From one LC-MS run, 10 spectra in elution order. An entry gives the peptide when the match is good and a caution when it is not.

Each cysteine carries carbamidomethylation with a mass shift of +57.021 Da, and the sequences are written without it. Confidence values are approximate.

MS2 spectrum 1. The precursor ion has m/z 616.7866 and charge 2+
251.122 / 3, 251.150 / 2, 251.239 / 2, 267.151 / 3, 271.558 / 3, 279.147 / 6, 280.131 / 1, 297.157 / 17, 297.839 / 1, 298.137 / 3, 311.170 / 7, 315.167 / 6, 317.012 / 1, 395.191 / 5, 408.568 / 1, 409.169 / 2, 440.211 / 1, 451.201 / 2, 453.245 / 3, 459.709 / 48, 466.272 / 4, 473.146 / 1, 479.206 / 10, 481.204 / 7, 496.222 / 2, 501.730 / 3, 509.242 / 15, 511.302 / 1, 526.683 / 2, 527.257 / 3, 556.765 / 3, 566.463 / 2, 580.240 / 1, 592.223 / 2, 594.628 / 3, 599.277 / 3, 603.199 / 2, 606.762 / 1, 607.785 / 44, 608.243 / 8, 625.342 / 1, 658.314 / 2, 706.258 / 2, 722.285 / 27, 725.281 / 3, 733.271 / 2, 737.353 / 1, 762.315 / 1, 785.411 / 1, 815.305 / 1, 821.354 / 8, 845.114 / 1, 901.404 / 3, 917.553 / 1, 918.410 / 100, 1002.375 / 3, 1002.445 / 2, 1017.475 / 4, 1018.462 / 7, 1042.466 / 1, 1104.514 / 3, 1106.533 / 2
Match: QSVPVNESCGR
Confidence: 0.99
Other possibilities: -
Matched intensity: 76%; Backbone bonds with an ion: 7 of 10; Neutral mass: 1231.559 Da; Stretches of unproven order: S8-R11
Fragment matches: b3-H2O = 297.157, b3-NH3 = 298.137, internal PVN = 311.170, b3 = 315.167, b4-NH3 = 395.191, internal PVNE = 440.211, y8-NH3(2+) = 451.201, y8(2+) = 459.709, y4 = 479.206, y9(2+) = 509.242, precursor-H2O(2+) = 607.785, y5 = 608.243, b6 = 625.342, y6 = 722.285, b7-NH3 = 737.353, y7 = 821.354, y8 = 918.410, y9 = 1017.475, y10 = 1104.514

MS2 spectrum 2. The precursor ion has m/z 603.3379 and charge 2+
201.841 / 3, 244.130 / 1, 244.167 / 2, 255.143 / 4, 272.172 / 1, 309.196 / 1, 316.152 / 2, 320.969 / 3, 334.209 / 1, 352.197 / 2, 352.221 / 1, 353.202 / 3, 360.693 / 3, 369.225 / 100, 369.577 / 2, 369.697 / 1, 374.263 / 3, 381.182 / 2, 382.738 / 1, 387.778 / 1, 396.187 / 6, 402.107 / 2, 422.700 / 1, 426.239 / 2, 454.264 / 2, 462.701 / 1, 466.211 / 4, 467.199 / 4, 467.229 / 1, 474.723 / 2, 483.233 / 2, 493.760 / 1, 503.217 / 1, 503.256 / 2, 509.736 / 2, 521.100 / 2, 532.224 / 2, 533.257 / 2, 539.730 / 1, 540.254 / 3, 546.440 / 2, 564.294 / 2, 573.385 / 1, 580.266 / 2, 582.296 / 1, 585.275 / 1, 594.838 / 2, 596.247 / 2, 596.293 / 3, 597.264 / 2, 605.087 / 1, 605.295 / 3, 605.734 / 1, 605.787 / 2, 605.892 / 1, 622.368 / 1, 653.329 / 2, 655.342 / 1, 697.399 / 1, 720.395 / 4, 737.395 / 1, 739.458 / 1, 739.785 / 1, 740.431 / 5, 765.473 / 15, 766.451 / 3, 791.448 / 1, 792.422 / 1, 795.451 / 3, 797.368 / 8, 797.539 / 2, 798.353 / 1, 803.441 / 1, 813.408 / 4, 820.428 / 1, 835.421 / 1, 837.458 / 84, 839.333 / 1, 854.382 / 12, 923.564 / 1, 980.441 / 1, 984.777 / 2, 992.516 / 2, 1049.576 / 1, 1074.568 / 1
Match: ALAVNPRDPPR
Confidence: 0.50
Other possibilities: -
Neutral mass: 1204.661 Da
Fragment matches: y2-NH3 = 255.143, y2 = 272.172, y3-NH3 = 352.197, b7-NH3(2+) = 353.202, y6-NH3(2+) = 360.693, y3 = 369.225, y4-NH3 = 467.229, internal NPRD = 483.233, precursor-NH3(2+) = 594.838, y6 = 737.395, b8-NH3 = 820.428, b8 = 837.458

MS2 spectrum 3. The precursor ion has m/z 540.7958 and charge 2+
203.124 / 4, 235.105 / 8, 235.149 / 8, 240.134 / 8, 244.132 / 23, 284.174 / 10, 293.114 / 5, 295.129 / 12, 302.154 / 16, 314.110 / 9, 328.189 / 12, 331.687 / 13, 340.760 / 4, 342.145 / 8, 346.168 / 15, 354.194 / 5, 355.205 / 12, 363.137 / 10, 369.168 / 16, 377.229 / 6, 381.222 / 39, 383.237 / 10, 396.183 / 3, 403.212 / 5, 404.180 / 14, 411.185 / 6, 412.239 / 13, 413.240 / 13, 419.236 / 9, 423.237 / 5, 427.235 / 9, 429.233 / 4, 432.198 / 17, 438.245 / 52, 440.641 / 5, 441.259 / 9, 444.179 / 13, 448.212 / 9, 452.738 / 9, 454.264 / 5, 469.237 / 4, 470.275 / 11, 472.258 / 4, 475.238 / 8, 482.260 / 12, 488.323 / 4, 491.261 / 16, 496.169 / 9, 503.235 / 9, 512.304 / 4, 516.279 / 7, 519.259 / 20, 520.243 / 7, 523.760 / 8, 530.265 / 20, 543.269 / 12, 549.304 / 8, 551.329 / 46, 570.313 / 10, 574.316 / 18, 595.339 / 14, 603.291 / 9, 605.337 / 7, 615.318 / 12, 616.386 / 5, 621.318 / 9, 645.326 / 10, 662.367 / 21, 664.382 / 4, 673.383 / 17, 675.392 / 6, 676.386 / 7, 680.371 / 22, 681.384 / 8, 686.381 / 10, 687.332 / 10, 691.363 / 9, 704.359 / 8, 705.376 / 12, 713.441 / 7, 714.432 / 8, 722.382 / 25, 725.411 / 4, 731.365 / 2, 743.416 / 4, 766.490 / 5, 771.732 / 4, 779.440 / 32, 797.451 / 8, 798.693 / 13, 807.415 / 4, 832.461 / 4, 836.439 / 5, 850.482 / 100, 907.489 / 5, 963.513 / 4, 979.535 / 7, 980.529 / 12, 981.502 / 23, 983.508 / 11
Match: VMAVELGPHK
Confidence: 0.99
Other possibilities: -
Matched intensity: 38%; Backbone bonds with an ion: 8 of 9; Neutral mass: 1079.577 Da; Stretches of unproven order: H9-K10
Fragment matches: a2 = 203.124, y2 = 284.174, b3 = 302.154, y6-H2O(2+) = 331.687, y3 = 381.222, internal AVEL = 413.240, y4 = 438.245, y9-H2O(2+) = 482.260, y9(2+) = 491.261, b5 = 530.265, y5 = 551.329, y6-H2O = 662.367, y6 = 680.371, y7 = 779.440, y8-H2O = 832.461, y8 = 850.482, y9-H2O = 963.513, y9 = 981.502

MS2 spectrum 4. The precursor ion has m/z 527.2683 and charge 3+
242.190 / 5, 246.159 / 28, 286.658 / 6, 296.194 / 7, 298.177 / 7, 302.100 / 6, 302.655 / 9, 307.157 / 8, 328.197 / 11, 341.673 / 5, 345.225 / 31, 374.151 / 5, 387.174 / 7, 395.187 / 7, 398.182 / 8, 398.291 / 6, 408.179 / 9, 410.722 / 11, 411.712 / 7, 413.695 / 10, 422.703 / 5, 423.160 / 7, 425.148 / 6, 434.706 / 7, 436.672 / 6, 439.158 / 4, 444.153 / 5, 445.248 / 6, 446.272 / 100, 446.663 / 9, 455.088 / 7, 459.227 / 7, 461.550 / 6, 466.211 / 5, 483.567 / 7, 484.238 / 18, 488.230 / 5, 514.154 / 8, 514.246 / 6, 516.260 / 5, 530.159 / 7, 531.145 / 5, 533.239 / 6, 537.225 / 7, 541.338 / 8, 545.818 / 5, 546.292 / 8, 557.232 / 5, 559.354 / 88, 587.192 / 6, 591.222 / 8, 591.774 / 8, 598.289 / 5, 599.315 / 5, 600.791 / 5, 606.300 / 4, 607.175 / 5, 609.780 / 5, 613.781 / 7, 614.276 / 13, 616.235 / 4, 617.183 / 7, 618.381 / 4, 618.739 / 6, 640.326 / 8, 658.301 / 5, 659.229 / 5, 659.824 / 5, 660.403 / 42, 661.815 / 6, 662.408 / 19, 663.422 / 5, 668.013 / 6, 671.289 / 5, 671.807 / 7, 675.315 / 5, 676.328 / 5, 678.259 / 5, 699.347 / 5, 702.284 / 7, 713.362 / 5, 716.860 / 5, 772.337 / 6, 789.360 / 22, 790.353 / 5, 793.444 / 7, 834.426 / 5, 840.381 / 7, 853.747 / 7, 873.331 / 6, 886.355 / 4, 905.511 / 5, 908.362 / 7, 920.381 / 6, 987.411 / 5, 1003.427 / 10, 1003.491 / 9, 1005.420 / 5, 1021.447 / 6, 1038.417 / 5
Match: IKGCTDNMTLTVAR
Confidence: 0.99
Other possibilities: -
Matched intensity: 41%; Backbone bonds with an ion: 8 of 13; Neutral mass: 1578.783 Da; Stretches of unproven order: I1-K2, G3-D6, A13-R14
Fragment matches: b2 = 242.190, y2 = 246.159, y3-NH3 = 328.197, y3 = 345.225, b7(2+) = 395.187, y4 = 446.272, y5-H2O = 541.338, y5 = 559.354, b11-NH3(2+) = 609.780, y6 = 660.403, b6 = 675.315, b7-NH3 = 772.337, b7 = 789.360, b8 = 920.381, b9-H2O = 1003.427, y9-NH3 = 1003.491, b9 = 1021.447

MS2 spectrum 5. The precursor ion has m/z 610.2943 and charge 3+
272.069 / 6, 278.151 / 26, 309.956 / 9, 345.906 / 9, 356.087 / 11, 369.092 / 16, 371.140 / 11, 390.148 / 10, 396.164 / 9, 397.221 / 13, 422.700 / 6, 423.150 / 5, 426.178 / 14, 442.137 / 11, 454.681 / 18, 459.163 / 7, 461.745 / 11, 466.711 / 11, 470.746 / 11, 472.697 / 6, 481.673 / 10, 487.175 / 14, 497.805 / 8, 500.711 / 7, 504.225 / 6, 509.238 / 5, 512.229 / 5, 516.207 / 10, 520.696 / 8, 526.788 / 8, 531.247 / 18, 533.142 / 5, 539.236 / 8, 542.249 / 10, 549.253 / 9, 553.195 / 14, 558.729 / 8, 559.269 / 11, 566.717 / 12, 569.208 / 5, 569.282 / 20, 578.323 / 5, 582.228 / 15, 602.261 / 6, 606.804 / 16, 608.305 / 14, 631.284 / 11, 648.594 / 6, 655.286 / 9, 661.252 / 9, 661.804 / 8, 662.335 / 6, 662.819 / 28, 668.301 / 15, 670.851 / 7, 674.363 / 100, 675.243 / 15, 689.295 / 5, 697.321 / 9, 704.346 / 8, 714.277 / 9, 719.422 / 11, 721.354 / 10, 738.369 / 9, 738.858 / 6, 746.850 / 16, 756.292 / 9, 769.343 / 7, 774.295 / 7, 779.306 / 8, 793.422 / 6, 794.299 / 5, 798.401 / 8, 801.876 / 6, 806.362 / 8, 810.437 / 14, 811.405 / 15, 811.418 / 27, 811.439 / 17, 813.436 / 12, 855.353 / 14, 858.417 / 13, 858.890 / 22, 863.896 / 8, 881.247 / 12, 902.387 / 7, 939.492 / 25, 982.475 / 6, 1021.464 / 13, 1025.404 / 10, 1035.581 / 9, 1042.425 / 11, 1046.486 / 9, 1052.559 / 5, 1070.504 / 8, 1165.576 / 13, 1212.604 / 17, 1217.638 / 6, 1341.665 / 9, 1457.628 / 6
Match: LNCTQCLQHPWLMK
Confidence: 0.99
Other possibilities: -
Matched intensity: 24%; Backbone bonds with an ion: 7 of 13; Neutral mass: 1827.861 Da; Stretches of unproven order: L1-C3, T4-Q5, P10-L12, M13-K14
Fragment matches: y2 = 278.151, b3-NH3 = 371.140, internal PWL = 397.221, y8(2+) = 526.788, internal CLQH = 539.236, internal QHPW = 549.253, y9(2+) = 606.804, y5 = 674.363, y11(2+) = 721.354, y6 = 811.418, y7 = 939.492, y8 = 1052.559, y9 = 1212.604

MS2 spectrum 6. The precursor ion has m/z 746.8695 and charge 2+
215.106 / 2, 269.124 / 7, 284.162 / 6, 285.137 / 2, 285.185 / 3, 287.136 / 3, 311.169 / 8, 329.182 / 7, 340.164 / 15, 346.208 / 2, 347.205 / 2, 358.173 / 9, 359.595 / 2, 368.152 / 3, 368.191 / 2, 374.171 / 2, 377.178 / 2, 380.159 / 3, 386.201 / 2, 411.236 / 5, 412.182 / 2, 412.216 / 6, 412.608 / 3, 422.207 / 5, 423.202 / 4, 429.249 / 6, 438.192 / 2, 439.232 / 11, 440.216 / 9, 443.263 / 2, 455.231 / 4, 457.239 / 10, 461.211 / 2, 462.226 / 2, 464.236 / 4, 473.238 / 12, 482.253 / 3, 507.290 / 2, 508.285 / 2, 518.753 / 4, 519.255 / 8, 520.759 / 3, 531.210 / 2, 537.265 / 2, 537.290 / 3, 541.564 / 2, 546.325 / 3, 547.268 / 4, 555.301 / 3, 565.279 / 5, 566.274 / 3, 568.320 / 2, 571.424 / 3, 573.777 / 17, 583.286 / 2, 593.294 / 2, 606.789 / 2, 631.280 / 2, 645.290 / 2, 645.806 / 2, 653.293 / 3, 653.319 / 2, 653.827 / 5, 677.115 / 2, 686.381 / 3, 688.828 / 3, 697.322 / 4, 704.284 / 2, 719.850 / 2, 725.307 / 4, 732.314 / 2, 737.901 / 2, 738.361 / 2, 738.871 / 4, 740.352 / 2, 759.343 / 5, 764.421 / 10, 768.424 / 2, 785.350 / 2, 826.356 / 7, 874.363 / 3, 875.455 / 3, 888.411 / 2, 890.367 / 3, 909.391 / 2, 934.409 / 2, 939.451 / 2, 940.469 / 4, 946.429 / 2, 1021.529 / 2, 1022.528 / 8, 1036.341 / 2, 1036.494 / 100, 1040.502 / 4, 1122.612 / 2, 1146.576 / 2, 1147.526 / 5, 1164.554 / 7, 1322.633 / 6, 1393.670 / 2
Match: VAGTQPITCTWMK
Confidence: 0.99
Other possibilities: -
Matched intensity: 52%; Backbone bonds with an ion: 9 of 12; Neutral mass: 1491.724 Da; Stretches of unproven order: G3-T4, W11-K13
Fragment matches: internal GTQ-H2O = 269.124, internal GTQ = 287.136, b4-H2O = 311.169, b4 = 329.182, internal AGTQ = 358.173, b5-H2O = 439.232, b5-NH3 = 440.216, b5 = 457.239, y7-H2O(2+) = 461.211, y3 = 464.236, y8(2+) = 518.753, b6-NH3 = 537.265, y4-H2O = 547.268, y4 = 565.279, y9-H2O(2+) = 573.777, y11-NH3(2+) = 653.293, y12-NH3(2+) = 688.828, y12(2+) = 697.322, y5 = 725.307, precursor-NH3(2+) = 738.361, b8 = 768.424, y6 = 826.356, y7 = 939.451, y8 = 1036.494, y9-NH3 = 1147.526, y9 = 1164.554, y11 = 1322.633, y12 = 1393.670

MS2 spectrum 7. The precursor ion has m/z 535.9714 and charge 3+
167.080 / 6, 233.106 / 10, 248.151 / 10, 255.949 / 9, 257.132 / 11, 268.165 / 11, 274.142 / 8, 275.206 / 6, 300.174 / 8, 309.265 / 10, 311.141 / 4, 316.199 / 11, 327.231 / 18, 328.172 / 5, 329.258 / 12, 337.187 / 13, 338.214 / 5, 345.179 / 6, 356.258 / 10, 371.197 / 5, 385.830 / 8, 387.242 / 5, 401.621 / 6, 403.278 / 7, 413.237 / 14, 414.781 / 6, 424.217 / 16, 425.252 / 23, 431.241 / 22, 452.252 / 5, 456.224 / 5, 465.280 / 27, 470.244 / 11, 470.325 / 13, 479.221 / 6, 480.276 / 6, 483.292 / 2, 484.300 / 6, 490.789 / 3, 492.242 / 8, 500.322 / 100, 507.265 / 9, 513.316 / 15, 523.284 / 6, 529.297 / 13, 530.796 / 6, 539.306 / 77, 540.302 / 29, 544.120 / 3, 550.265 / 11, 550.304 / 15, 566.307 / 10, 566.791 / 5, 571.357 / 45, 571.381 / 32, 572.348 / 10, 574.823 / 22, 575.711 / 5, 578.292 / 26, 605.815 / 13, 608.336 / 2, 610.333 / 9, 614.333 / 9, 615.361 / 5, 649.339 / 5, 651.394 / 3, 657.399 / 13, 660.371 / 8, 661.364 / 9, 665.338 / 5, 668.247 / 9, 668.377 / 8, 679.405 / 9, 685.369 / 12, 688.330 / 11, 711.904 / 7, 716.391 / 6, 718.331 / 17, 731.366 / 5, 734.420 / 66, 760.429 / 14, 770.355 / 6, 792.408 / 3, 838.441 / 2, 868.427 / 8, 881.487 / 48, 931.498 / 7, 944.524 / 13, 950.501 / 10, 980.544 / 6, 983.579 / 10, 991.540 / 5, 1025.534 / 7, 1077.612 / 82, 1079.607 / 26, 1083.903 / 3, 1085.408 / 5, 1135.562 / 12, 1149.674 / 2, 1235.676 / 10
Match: AISVSAPVFYAPQKK
Confidence: 0.99
Other possibilities: -
Matched intensity: 41%; Backbone bonds with an ion: 9 of 14; Neutral mass: 1604.892 Da; Stretches of unproven order: A1-V4, P12-Q13
Fragment matches: internal APV = 268.165, internal SVS = 274.142, y2 = 275.206, internal SVSA = 345.179, internal APQK = 425.252, y4-NH3 = 483.292, y8(2+) = 490.789, y4 = 500.322, b6 = 529.297, y9-NH3(2+) = 530.796, y9(2+) = 539.306, y10-NH3(2+) = 566.307, y5 = 571.357, y10(2+) = 574.823, b7-H2O = 608.336, y6 = 734.420, y7 = 881.487, y8 = 980.544, y9 = 1077.612, y11 = 1235.676

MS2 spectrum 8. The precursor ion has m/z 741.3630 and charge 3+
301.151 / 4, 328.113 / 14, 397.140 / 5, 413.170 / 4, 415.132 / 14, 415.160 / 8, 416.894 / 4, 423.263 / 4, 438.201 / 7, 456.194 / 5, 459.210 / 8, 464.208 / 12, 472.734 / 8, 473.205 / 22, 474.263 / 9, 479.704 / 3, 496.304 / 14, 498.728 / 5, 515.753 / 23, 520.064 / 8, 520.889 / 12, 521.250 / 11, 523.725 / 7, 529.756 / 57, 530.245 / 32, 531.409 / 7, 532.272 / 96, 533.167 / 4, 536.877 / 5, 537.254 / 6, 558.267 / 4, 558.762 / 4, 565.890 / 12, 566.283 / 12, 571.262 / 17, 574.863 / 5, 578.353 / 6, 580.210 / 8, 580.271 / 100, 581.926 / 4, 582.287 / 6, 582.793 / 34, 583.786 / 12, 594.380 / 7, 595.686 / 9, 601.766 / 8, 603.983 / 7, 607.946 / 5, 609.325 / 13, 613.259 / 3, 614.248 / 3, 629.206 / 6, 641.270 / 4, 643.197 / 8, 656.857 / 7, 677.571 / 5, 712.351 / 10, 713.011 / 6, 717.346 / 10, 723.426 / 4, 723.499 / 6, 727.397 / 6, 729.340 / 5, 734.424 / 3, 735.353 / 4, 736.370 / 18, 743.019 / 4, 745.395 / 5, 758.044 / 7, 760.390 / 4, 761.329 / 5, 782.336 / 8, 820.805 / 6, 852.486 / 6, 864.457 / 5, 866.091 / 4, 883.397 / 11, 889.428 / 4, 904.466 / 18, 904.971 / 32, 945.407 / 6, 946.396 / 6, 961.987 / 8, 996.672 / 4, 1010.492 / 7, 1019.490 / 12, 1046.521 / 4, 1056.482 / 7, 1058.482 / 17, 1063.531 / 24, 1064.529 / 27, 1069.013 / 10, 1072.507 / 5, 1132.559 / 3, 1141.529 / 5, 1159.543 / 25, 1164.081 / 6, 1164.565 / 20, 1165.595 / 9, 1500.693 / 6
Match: SPDDPNRYITPDELADLYK
Confidence: 0.99
Other possibilities: -
Matched intensity: 54%; Backbone bonds with an ion: 9 of 18; Neutral mass: 2221.067 Da; Stretches of unproven order: S1-P2, P5-R7, P11-L14, A15-D16, L17-K19
Fragment matches: internal PDD = 328.113, b4-H2O = 397.140, y3 = 423.263, b8-H2O(2+) = 464.208, b8(2+) = 473.205, b9(2+) = 529.756, y9(2+) = 532.272, b10-H2O(2+) = 571.262, b10(2+) = 580.271, y10(2+) = 582.793, y5 = 609.325, y12-NH3(2+) = 712.351, precursor-H2O(3+) = 735.353, internal PNRYIT = 745.395, b7 = 782.336, y15(2+) = 904.466, y15(2+) M+1 = 904.971, b8 = 945.407, y16(2+) = 961.987, y17-H2O(2+) = 1010.492, y17(2+) = 1019.490, y9-NH3 = 1046.521, b9 = 1058.482, y9 = 1063.531, y9 M+1 = 1064.529, b10-H2O = 1141.529, b10 = 1159.543, y10 = 1164.565

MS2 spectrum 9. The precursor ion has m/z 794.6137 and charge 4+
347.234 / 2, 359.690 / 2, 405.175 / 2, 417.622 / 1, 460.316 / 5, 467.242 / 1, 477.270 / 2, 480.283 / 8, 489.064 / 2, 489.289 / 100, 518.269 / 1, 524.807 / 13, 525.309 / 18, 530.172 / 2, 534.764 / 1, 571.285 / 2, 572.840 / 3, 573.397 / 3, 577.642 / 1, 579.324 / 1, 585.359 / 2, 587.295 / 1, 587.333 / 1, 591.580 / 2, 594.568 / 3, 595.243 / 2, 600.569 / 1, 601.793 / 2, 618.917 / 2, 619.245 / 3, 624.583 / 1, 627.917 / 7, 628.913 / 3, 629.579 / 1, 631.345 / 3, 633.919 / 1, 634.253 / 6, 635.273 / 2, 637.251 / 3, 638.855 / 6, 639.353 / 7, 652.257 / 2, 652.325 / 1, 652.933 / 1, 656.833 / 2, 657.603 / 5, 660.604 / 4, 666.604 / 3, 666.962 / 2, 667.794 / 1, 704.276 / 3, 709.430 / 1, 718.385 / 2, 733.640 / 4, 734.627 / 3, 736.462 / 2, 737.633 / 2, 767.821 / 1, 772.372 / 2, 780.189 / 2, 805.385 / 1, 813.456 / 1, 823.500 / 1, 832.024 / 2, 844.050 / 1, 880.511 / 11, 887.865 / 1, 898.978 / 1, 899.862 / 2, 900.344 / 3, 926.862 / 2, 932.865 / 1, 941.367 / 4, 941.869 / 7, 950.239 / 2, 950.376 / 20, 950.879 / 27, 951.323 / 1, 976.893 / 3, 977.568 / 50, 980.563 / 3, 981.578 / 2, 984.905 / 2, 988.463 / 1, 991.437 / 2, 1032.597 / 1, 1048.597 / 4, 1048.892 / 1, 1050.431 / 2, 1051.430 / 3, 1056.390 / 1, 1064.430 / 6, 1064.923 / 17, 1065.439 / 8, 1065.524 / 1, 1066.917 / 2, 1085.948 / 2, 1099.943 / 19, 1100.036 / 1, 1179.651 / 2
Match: MDCHECPEGYRVTYTPMAPGSYLISIK
Confidence: 0.90
Other possibilities: -
Matched intensity: 63%; Backbone bonds with an ion: 12 of 26; Neutral mass: 3174.426 Da; Stretches of unproven order: M1-E8, G9-Y14, S25-K27
Fragment matches: y3 = 347.234, internal PGSY = 405.175, y4 = 460.316, internal SYLI = 477.270, y9-H2O(2+) = 480.283, y9(2+) = 489.289, y10(2+) = 524.807, b8(2+) = 530.172, y5 = 573.397, internal PGSYLI = 631.345, b15(3+) = 633.919, y12(2+) = 638.855, y12(2+) M+1 = 639.353, b18(3+) = 733.640, y6 = 736.462, y7 = 823.500, y8 = 880.511, b14(2+) = 899.862, b15-H2O(2+) = 941.367, b15-NH3(2+) = 941.869, b15(2+) = 950.376, b15(2+) M+1 = 950.879, y9 = 977.568, y10 = 1048.597, b17(2+) = 1064.430, b18(2+) = 1099.943, y11 = 1179.651

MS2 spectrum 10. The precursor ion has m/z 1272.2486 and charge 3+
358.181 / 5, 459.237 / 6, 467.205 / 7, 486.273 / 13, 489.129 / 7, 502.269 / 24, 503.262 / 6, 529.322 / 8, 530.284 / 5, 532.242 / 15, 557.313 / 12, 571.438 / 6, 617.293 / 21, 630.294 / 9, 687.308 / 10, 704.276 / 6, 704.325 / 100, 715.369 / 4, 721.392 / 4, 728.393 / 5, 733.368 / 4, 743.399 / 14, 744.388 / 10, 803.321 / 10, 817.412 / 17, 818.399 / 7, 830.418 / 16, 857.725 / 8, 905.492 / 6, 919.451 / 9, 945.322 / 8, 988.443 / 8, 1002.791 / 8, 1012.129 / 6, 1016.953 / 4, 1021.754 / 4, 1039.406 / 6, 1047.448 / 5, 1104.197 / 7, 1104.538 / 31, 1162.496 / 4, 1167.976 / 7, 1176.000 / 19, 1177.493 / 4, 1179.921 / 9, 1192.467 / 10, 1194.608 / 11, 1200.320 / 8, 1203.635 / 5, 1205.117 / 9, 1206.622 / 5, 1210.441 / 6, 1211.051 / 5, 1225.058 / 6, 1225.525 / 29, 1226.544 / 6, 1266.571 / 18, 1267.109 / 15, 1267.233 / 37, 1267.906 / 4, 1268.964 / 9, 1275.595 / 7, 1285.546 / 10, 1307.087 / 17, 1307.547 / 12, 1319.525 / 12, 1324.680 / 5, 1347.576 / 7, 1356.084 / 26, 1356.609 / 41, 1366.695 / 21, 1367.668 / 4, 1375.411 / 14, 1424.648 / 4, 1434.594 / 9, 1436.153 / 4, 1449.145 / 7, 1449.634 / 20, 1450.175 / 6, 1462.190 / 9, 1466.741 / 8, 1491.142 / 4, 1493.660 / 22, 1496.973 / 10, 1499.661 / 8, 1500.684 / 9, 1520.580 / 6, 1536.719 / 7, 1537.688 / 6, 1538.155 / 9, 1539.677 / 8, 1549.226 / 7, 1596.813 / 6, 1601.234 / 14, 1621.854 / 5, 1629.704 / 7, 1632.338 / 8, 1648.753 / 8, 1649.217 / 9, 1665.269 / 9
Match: IVCLAWSPDNEHFASGGMDMMVYVWTLSDPETR
Confidence: 0.90
Other possibilities: -
Matched intensity: 32%; Backbone bonds with an ion: 11 of 32; Neutral mass: 3813.724 Da; Stretches of unproven order: I1-L4, P8-M21, V22-V24, P30-R33
Fragment matches: b4 = 486.273, y4 = 502.269, a5 = 529.322, b5 = 557.313, y5 = 617.293, y6-NH3 = 687.308, y6 = 704.325, y12(2+) = 733.368, b6 = 743.399, y7 = 817.412, b7 = 830.418, y9 = 1104.538, precursor-NH3(3+) = 1266.571, b24-NH3(2+) = 1347.576, b24(2+) = 1356.084, b25(2+) = 1449.145, b26-NH3(2+) = 1491.142, b26(2+) = 1499.661, y28(2+) = 1629.704

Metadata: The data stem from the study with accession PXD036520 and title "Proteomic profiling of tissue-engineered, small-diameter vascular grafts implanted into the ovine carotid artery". Sample from Ovis aries. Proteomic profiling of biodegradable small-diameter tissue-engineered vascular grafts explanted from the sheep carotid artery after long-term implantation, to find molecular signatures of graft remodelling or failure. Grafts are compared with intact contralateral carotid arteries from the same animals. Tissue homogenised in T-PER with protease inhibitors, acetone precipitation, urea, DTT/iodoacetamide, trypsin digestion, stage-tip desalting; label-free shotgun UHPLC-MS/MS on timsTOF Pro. The enzyme used for digestion was trypsin. Which instrument? timsTOF Pro.